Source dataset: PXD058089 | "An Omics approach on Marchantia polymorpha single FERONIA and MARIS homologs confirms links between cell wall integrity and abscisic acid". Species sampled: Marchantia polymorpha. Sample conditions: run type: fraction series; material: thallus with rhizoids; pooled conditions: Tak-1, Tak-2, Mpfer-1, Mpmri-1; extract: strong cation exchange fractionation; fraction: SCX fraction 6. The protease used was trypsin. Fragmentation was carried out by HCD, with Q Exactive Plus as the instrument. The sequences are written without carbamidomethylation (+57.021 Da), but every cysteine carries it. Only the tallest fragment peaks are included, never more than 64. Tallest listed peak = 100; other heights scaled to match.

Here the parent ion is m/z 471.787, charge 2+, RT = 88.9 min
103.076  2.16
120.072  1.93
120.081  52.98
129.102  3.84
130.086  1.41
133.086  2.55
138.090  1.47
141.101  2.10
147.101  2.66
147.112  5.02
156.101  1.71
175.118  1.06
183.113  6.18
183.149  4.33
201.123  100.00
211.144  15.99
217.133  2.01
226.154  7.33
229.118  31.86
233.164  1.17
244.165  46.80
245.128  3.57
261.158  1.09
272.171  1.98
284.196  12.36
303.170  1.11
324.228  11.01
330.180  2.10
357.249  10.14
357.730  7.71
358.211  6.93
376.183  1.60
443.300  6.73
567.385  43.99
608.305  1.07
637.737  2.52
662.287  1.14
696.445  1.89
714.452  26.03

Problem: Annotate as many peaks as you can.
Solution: Imm-F (120.08), y1-H2O (129.10), y1-NH3 (130.09), y1 (147.11), internal PL-CO (183.15), a2 (201.12), internal PL (211.14), internal FP-CO (217.13), y2-H2O (226.15), b2 (229.12), internal LF-CO (233.16), y2 (244.17), internal FP (245.13), internal LF (261.16), y5++ (284.20), internal PLL (324.23), y3 (357.25), y6++ (357.73), internal LFP (358.21), b3 (376.18), y5 (567.39), y6 (714.45)

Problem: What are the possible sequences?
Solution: DLFPLLPK
Est. probability: 0.99

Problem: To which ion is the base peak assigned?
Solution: m/z 201.123 is identified as a2, representing the first 2 residues (DL), charge 1+, minus CO.